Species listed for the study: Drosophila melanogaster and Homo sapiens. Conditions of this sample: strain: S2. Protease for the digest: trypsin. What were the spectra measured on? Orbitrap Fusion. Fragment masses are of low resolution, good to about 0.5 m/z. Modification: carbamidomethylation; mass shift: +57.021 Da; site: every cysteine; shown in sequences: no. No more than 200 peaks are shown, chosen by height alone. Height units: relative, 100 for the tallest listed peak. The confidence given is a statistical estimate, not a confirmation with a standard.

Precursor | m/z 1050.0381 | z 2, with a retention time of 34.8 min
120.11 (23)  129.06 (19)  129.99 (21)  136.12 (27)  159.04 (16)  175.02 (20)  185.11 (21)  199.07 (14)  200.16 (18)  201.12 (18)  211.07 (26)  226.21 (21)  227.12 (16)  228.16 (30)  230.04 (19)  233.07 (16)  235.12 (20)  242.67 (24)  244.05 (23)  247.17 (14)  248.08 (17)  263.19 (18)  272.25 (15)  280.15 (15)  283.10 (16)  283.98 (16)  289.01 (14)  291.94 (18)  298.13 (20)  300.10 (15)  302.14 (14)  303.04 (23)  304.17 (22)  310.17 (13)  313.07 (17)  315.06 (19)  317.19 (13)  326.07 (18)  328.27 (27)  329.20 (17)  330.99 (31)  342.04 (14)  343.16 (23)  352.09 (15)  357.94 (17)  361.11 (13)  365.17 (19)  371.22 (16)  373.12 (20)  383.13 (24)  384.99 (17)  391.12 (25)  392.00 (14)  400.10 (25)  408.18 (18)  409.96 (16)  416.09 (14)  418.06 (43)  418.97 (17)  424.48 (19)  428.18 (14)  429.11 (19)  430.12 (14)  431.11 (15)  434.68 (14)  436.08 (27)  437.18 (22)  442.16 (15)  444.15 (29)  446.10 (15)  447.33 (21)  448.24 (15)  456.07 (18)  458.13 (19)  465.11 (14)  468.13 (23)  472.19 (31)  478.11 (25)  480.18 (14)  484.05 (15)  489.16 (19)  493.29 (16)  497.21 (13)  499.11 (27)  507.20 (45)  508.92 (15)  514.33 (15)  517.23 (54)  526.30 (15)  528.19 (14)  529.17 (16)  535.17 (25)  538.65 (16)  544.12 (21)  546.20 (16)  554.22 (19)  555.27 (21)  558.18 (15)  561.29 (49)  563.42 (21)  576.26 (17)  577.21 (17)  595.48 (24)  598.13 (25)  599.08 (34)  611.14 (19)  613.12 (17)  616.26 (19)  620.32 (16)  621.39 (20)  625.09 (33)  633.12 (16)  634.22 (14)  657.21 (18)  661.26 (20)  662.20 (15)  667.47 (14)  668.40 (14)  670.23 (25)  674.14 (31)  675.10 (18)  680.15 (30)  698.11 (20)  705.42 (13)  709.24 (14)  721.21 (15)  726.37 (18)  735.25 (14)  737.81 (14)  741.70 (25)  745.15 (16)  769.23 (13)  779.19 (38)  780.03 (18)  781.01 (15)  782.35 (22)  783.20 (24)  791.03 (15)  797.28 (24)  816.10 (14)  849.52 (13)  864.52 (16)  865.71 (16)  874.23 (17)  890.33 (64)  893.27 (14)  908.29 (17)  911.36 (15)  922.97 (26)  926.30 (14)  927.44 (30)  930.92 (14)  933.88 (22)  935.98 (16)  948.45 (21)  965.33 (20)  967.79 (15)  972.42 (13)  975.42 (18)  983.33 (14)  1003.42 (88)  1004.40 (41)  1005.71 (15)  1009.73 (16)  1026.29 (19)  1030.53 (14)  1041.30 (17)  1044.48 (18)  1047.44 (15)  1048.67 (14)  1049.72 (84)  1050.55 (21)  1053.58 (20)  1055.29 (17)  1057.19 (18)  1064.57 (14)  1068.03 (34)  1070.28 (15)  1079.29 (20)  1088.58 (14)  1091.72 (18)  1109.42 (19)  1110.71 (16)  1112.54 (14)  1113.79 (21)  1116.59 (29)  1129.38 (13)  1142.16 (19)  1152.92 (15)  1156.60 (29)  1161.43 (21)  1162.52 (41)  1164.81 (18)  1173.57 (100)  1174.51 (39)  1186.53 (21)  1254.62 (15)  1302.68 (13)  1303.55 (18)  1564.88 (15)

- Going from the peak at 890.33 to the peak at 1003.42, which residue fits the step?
  The observed gap, 113.09, agrees with the residue mass of leucine or isoleucine (L/I), 113.08.

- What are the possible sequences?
  GSGSFVYVEGIITDINQATK
Conf.: high

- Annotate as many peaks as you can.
  248.08 y2
561.29 y5
674.14 y6
890.33 y8
1003.42 y9
1116.59 y10
1173.57 y11
1302.68 y12
289.01 b4
436.08 b5
535.17 b6
797.28 b8
926.30 b9
983.33 b10
129.99 y1-17
230.04 y2-18
429.11 y4-18
418.06 b5-18
517.23 b6-18
779.19 b8-18
908.29 b9-18
965.33 b10-18
507.20 a6
670.23 a7
418.97 b5-18 isotope
780.03 b8-18 isotope
1004.40 y9 isotope
1174.51 y11 isotope

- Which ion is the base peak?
  The signal at m/z 1173.57 is annotated y11: the last 11 residues (GIITDINQATK), charge 1+.

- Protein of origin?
  LD17181p (cic-RA, D0IQJ5, Drosophila melanogaster), residues 107 to 126; the same sequence is also encoded elsewhere (other genes: 1).